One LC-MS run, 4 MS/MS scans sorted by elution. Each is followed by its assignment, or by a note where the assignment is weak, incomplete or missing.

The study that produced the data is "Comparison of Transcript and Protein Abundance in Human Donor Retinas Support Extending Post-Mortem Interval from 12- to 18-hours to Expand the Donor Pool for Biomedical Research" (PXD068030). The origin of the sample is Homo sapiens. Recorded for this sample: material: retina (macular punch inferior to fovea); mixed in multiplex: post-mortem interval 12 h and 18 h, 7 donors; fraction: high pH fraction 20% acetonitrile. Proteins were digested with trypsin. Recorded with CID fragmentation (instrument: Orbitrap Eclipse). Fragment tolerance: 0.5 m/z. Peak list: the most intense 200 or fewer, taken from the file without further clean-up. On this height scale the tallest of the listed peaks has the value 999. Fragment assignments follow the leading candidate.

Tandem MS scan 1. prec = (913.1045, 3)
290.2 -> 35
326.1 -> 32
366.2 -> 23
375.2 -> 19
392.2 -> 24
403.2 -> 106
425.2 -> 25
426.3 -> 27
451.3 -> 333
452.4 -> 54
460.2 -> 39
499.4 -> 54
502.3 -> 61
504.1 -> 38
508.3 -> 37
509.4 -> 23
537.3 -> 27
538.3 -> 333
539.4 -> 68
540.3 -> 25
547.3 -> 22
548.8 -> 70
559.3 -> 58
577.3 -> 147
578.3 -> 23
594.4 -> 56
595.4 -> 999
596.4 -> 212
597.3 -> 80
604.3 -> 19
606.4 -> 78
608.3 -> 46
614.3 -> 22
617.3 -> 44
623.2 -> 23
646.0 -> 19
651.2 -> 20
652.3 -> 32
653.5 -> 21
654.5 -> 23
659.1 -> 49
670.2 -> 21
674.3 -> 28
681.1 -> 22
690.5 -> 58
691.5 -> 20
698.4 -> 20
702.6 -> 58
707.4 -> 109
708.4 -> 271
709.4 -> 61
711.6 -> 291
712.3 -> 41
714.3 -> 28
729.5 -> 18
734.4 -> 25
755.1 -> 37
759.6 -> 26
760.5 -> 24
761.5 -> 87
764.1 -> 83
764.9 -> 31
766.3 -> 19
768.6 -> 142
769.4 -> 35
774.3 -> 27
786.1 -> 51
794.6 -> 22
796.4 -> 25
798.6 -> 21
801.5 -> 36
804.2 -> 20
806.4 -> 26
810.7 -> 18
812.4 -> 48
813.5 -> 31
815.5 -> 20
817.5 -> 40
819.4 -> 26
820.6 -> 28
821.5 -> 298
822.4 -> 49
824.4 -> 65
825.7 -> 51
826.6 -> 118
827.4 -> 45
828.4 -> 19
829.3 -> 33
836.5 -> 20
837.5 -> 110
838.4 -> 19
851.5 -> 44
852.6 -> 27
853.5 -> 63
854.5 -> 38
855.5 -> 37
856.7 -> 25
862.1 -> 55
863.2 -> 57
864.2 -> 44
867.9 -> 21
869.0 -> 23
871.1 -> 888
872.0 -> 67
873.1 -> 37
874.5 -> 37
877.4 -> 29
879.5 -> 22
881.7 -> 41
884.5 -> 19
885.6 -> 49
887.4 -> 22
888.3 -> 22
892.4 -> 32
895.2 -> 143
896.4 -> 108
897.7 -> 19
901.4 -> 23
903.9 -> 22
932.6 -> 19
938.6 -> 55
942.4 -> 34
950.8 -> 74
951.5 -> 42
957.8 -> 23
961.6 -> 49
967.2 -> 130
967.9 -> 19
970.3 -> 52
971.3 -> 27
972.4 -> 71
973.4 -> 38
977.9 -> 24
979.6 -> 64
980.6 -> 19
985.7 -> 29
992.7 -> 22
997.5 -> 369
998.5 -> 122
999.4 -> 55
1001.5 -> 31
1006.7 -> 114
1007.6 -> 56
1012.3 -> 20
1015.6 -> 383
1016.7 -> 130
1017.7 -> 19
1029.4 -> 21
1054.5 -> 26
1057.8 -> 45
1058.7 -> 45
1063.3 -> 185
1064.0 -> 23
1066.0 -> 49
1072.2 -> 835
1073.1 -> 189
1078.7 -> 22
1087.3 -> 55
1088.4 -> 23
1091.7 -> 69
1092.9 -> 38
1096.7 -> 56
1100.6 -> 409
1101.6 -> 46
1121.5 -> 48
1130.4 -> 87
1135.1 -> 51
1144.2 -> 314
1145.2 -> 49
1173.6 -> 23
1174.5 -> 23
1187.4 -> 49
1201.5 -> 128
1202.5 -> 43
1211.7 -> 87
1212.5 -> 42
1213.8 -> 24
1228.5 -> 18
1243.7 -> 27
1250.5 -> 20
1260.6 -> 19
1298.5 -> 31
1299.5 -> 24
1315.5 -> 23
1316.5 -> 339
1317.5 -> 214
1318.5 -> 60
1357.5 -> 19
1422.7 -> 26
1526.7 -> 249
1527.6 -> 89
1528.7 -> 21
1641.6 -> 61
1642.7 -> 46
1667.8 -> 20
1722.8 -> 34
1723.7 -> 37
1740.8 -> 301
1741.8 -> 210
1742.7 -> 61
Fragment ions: 451.3 (y1) | 538.3 (y2) | 595.4 (y3) | 708.4 (y4) | 837.5 (y5) | 997.5 (y6) | 1096.7 (y7) | 1211.7 (y8) | 711.6 (y10(2+)) | 392.2 (b1) | 608.3 (b3) | 972.4 (b6) | 1201.5 (b8) | 1316.5 (b9) | 707.4 (b10(2+)) | 1526.7 (b11) | 764.1 (b11(2+)) | 1641.6 (b12) | 821.5 (b12(2+)) | 1740.8 (b13) | 871.1 (b13(2+)) | 1015.6 (b15(2+)) | 1072.2 (b16(2+)) | 1100.6 (b17(2+)) | 1144.2 (b18(2+)) | 577.3 (y3-H2O) | 979.6 (y6-H2O) | 1006.7 (b15-H2O(2+)) | 452.4 (y1 iso1) | 539.4 (y2 iso1) | 578.3 (y3-H2O iso1) | 596.4 (y3 iso1) | 709.4 (y4 iso1) | 838.4 (y5 iso1) | 973.4 (b6 iso1) | 980.6 (y6-H2O iso1) | 998.5 (y6 iso1) | 1202.5 (b8 iso1) | 1212.5 (y8 iso1) | 1317.5 (b9 iso1) | 1527.6 (b11 iso1) | 1642.7 (b12 iso1) | 1741.8 (b13 iso1)
Peptide: (+304.21)-STN(+0.98)C(+57.02)FGDNDPIDVC(+57.02)EIGSK(+304.21)
Estimated probability: 90%
Mods: a TMTpro tag on the N-terminus, deamidation on N3, carbamidomethylation on C4, carbamidomethylation on C14 and a TMTpro tag on K19 | Theoretical neutral mass: 2736.2868 Da | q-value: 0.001 | Species: Homo sapiens | Order taken from the database: T2-N3, C4-G6, D7-N8

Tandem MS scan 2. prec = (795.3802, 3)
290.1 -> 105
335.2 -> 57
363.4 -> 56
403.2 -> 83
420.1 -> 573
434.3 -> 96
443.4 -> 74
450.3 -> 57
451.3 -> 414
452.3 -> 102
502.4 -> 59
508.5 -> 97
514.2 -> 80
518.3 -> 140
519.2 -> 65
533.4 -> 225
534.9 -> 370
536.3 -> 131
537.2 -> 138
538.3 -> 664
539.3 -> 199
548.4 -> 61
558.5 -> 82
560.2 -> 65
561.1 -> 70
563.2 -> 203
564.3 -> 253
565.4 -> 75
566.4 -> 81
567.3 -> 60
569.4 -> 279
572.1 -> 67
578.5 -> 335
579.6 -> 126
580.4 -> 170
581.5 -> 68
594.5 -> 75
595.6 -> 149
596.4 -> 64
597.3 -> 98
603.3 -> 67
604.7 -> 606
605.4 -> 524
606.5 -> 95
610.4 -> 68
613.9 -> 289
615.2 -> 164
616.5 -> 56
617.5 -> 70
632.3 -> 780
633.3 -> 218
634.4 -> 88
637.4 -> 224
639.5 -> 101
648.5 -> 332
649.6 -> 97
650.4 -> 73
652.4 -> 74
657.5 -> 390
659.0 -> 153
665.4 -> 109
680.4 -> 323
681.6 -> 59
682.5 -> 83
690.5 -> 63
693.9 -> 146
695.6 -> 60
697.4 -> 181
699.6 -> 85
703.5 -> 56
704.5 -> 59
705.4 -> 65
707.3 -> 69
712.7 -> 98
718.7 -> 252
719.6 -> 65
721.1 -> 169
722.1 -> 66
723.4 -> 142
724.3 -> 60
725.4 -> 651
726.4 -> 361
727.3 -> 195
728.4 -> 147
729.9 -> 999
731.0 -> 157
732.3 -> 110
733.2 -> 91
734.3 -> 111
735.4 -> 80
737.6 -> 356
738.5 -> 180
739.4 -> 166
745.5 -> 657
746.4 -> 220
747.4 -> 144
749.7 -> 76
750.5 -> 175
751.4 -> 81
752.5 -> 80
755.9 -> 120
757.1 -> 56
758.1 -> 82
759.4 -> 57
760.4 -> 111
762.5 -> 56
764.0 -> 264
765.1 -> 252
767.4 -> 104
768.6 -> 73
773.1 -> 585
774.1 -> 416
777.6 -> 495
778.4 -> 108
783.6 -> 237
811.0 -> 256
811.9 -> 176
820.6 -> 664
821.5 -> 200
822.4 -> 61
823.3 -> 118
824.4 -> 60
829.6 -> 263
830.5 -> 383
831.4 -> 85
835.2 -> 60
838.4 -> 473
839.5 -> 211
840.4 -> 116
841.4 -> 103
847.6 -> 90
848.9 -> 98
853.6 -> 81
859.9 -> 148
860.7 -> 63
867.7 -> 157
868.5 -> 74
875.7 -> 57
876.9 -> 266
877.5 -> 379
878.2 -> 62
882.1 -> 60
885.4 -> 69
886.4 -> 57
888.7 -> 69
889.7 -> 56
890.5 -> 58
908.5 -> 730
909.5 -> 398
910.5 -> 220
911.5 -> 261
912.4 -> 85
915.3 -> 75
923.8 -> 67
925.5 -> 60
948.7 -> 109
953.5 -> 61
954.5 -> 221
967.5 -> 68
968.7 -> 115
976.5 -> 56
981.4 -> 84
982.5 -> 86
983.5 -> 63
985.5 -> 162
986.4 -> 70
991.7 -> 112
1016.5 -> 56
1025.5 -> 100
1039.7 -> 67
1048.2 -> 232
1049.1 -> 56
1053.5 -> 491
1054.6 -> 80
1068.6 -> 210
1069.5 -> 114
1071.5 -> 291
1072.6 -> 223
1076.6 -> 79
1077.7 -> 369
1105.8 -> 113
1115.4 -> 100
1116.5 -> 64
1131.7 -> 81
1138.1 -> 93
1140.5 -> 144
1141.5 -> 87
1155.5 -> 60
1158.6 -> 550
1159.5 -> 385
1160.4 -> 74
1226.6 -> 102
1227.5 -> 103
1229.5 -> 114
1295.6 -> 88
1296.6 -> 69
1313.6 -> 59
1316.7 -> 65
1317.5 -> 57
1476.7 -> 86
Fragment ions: 290.1 (y2) | 403.2 (y3) | 518.3 (y4) | 632.3 (y5) | 745.5 (y6) | 908.5 (y7) | 1071.5 (y8) | 536.3 (y8(2+)) | 1158.6 (y9) | 1229.5 (y10) | 1316.7 (y11) | 659.0 (y11(2+)) | 830.5 (y14(2+)) | 434.3 (b1) | 597.3 (b2) | 725.4 (b3) | 838.4 (b4) | 953.5 (b5) | 1068.6 (b6) | 1155.5 (b7) | 1226.6 (b8) | 613.9 (b8(2+)) | 1313.6 (b9) | 657.5 (b9(2+)) | 1476.7 (b10) | 820.6 (b11(2+)) | 876.9 (b12(2+)) | 991.7 (b14(2+)) | 1048.2 (b15(2+)) | 1105.8 (b16(2+)) | 1295.6 (b9-H2O) | 648.5 (b9-H2O(2+)) | 729.9 (b10-H2O(2+)) | 569.4 (a2) | 697.4 (a3) | 615.2 (y5-NH3 or y10(2+)) | 519.2 (y4 iso1) | 633.3 (y5 iso1) | 726.4 (b3 iso1) | 746.4 (y6 iso1) | 839.5 (b4 iso1) | 909.5 (y7 iso1) | 1069.5 (b6 iso1) | 1072.6 (y8 iso1) | 1159.5 (y9 iso1) | 1317.5 (y11 iso1)
Peptide: (+304.21)-EYQLN(+0.98)DSASYYLNDLDR
Estimated probability: 60%
Next best: (+304.21)-EYQ(+0.98)LNDSASYYLNDLDR (confidence 25%)
The peaks do not settle the modification site.
Species: Homo sapiens

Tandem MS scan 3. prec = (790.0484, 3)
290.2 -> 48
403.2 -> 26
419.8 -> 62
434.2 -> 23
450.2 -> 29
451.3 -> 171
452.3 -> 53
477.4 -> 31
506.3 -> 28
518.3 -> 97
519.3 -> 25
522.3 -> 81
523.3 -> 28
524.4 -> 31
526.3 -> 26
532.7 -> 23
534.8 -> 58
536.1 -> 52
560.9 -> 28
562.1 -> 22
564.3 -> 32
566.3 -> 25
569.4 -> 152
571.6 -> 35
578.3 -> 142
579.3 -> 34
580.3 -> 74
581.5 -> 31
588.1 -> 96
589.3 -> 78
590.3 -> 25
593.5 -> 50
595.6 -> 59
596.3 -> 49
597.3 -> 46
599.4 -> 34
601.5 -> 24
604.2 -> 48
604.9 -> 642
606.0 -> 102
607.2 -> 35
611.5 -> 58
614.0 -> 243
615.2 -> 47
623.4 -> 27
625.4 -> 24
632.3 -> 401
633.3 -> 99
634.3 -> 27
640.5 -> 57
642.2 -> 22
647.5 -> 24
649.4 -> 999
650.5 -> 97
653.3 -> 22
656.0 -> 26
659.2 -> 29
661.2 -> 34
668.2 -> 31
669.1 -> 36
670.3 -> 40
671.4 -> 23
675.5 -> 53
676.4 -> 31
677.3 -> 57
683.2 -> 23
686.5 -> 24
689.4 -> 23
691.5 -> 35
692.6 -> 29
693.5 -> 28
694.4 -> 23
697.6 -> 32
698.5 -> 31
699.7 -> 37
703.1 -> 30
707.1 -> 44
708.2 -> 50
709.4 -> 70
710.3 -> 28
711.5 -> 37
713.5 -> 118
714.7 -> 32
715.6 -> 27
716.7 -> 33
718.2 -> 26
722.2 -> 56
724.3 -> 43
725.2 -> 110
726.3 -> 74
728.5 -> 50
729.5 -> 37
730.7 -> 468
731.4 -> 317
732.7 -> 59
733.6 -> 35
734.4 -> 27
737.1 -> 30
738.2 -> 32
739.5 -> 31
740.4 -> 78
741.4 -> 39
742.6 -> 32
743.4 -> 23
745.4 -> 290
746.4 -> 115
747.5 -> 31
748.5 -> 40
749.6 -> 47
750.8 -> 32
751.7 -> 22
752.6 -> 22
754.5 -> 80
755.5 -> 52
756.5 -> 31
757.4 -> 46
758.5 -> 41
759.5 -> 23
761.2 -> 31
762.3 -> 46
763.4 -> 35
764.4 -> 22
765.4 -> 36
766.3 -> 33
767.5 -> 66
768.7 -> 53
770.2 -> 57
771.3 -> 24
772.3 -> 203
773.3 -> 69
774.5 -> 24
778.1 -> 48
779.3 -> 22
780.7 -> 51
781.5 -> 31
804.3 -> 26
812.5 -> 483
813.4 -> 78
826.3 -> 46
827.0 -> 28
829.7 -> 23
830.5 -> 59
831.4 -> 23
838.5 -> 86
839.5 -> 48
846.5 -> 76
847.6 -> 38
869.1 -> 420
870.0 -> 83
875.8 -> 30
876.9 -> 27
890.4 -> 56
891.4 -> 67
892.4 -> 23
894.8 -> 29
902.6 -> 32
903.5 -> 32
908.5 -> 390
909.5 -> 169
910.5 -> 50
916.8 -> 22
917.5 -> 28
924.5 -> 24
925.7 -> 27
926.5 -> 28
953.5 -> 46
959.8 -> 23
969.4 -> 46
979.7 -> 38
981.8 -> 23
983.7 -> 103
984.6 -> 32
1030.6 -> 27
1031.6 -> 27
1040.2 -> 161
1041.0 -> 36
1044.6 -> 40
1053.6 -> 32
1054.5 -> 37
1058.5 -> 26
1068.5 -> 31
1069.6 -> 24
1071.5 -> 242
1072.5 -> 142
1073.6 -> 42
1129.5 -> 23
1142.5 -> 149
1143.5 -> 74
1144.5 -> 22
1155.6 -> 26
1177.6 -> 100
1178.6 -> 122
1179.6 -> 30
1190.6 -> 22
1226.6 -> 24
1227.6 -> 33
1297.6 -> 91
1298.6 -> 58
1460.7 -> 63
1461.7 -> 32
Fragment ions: 290.2 (y2) | 403.2 (y3) | 518.3 (y4) | 632.3 (y5) | 745.4 (y6) | 908.5 (y7) | 1071.5 (y8) | 1142.5 (y9) | 434.2 (b1) | 838.5 (b4) | 953.5 (b5) | 1155.6 (b7) | 578.3 (b7(2+)) | 1226.6 (b8) | 614.0 (b8(2+)) | 1297.6 (b9) | 649.4 (b9(2+)) | 1460.7 (b10) | 730.7 (b10(2+)) | 812.5 (b11(2+)) | 869.1 (b12(2+)) | 983.7 (b14(2+)) | 1040.2 (b15(2+)) | 604.9 (b8-H2O(2+)) | 569.4 (a2) | 519.3 (y4 iso1) | 633.3 (y5 iso1) | 746.4 (y6 iso1) | 839.5 (b4 iso1) | 909.5 (y7 iso1) | 1072.5 (y8 iso1) | 1143.5 (y9 iso1) | 1298.6 (b9 iso1) | 1461.7 (b10 iso1)
Peptide: (+304.21)-EYQLN(+0.98)DSAAYYLNDLDR
Estimated probability: 60%
Next best: (+304.21)-EYQ(+0.98)LNDSAAYYLNDLDR (confidence 35%)
The peaks do not settle the modification site.

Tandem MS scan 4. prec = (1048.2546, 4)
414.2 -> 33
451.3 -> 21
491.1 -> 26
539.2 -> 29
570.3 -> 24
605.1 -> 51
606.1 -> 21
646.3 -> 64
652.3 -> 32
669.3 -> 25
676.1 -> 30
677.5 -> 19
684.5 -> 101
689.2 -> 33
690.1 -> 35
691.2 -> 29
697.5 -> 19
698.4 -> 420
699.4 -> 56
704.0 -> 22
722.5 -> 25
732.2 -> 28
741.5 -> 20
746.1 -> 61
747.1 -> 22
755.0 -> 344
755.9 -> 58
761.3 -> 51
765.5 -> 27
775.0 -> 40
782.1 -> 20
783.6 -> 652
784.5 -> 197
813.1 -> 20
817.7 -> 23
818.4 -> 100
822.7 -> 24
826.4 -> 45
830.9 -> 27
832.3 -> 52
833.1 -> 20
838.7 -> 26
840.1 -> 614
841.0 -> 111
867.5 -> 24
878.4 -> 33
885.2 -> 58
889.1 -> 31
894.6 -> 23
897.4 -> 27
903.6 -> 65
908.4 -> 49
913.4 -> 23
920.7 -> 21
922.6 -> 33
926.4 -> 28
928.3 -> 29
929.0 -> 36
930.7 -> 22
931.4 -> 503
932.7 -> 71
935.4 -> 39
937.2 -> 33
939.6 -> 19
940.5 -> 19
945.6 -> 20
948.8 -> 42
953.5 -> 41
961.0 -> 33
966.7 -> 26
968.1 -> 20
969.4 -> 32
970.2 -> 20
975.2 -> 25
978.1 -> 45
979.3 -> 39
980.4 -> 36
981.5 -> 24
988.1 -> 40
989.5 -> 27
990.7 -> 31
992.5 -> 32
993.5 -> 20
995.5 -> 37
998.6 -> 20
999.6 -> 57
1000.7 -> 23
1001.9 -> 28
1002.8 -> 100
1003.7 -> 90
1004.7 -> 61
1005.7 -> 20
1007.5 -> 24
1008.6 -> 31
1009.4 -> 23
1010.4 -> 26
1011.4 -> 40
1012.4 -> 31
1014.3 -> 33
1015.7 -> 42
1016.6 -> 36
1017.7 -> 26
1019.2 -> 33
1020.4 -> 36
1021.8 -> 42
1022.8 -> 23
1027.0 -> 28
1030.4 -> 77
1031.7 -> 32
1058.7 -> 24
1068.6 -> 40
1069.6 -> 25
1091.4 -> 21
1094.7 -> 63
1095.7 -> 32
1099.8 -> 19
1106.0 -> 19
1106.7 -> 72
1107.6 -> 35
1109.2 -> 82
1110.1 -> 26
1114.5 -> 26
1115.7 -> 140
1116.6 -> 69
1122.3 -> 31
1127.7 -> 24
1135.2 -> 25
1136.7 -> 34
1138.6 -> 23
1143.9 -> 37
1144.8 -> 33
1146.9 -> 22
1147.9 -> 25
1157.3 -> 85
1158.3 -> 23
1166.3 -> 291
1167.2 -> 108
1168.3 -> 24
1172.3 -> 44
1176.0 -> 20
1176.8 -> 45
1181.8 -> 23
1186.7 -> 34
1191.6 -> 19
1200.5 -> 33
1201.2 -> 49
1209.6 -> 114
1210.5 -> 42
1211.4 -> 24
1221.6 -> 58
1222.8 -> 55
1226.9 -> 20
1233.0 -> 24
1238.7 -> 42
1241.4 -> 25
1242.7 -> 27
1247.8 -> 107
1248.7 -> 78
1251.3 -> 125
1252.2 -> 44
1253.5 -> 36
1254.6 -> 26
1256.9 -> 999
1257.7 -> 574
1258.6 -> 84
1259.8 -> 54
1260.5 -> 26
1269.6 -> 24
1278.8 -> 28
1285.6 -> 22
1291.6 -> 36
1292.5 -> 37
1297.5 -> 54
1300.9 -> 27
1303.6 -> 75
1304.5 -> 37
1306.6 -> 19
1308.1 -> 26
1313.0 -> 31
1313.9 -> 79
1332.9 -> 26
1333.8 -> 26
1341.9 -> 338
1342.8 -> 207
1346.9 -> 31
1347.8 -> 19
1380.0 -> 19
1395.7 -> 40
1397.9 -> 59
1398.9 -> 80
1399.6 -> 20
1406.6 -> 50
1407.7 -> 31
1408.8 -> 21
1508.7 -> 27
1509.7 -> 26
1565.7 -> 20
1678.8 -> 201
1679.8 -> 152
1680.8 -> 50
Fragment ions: 414.2 (y3) | 1291.6 (y11) | 1406.6 (y12) | 1256.9 (y22(2+)) | 1341.9 (y24(2+)) | 652.3 (b3) | 908.4 (b5) | 1209.6 (b8) | 1395.7 (b9) | 698.4 (b9(2+)) | 1508.7 (b10) | 755.0 (b10(2+)) | 1565.7 (b11) | 783.6 (b11(2+)) | 1678.8 (b12) | 840.1 (b12(2+)) | 1109.2 (b17(2+)) | 1247.8 (y22-H2O(2+)) | 1210.5 (b8 iso1) | 1407.7 (y12 iso1) | 1509.7 (b10 iso1) | 1679.8 (b12 iso1)
Peptide: (+304.21)-EAM(+15.99)QQADDWLGIPQVITPEEIVDPNVDEHSVMTY
Estimated probability: 90%
Mods: a TMTpro tag on the N-terminus and oxidation on M3 | Theoretical neutral mass: 4188.9832 Da | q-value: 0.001 | Species: Homo sapiens | Order taken from the database: E1-M3, A6-D8, P13-T17, P18-V22, P24-V31, M32-Y34